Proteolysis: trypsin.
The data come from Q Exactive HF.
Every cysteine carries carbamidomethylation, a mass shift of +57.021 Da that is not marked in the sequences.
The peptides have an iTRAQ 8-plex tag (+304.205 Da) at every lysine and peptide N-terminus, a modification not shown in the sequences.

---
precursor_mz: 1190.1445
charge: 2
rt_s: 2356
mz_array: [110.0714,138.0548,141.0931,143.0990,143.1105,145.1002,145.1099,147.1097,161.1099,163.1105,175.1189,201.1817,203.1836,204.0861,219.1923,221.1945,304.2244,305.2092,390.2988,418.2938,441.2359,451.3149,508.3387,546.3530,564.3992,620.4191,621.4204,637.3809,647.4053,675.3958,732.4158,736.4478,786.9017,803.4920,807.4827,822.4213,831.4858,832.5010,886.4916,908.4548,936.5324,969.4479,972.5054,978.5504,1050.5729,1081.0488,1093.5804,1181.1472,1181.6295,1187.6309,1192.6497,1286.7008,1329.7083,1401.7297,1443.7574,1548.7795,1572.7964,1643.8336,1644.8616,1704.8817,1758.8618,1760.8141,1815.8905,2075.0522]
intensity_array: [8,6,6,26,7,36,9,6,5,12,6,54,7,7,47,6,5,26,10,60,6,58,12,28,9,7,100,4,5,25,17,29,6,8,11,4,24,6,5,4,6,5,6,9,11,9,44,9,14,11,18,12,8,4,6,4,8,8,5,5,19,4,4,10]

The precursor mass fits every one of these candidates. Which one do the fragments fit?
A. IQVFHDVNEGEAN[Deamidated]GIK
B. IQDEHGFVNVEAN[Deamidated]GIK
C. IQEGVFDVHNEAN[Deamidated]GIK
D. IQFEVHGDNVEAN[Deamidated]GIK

Choice C, IQEGVFDVHNEAN[Deamidated]GIK. b and y ions that find a matching peak: 16 for A, 16 for B, 29 for C and 16 for D.

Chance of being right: 0.99
Interpreted peaks: 110.0714 is imm. H; 390.2988 is a1; 418.2938 is b1; 451.3149 is y1; 546.3530 is b2; 564.3992 is y2; 621.4204 is y3; 647.4053 is a3; 675.3958 is b3; 732.4158 is b4; 736.4478 is y4; 786.9017 is b11 2+; 803.4920 is a5; 807.4827 is y5; 822.4213 is b12 2+; 831.4858 is b5; 908.4548 is b14 2+; 936.5324 is y6; 972.5054 is y15-H2O 2+; 978.5504 is b6; 1050.5729 is y7; 1093.5804 is b7; 1181.1472 is p-H2O 2+; 1181.6295 is p-NH3 2+; 1187.6309 is y8; 1192.6497 is b8; 1286.7008 is y9; 1329.7083 is b9; 1401.7297 is y10; 1443.7574 is b10; 1548.7795 is y11; 1572.7964 is b11; 1643.8336 is b12; 1704.8817 is y13; 1758.8618 is b13; 1815.8905 is b14